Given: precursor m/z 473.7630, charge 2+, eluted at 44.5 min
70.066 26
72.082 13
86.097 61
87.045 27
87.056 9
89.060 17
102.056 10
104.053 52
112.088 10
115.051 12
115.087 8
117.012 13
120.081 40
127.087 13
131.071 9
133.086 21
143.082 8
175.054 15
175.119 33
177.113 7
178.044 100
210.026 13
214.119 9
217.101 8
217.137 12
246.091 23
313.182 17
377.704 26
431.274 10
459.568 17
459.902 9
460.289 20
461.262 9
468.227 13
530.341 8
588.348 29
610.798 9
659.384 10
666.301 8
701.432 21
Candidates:
1) (+43.01)-AMLQTALR - 85%
Precursor error: +5.1 ppm; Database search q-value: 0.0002; Taxon: Candidatus Nitrospira; Precursor neutral mass: 945.511 Da; Order taken from the database: T5-L7
Fragment ions:
70.066 26 n/a
72.082 13 n/a
86.097 61 immonium L/I
87.045 27 n/a
87.056 9 a1
89.060 17 n/a
102.056 10 n/a
104.053 52 immonium M
112.088 10 immonium R-NH3
115.051 12 b1
115.087 8 n/a
117.012 13 n/a
120.081 40 n/a
127.087 13 n/a
131.071 9 n/a
133.086 21 n/a
143.082 8 n/a
175.054 15 n/a
175.119 33 y1
177.113 7 n/a
178.044 100 n/a
210.026 13 n/a
214.119 9 n/a
217.101 8 n/a
217.137 12 n/a
246.091 23 b2
313.182 17 n/a
377.704 26 n/a
431.274 10 n/a
459.568 17 n/a
459.902 9 n/a
460.289 20 y4
461.262 9 n/a
468.227 13 n/a
530.341 8 n/a
588.348 29 y5
610.798 9 n/a
659.384 10 n/a
666.301 8 n/a
701.432 21 y6

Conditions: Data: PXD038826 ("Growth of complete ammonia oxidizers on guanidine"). Sampled organism(s): Candidatus Nitrospira inopinata. The protein sample was treated with trypsin for digestion. Instrument = Q Exactive HF; fragmentation = HCD.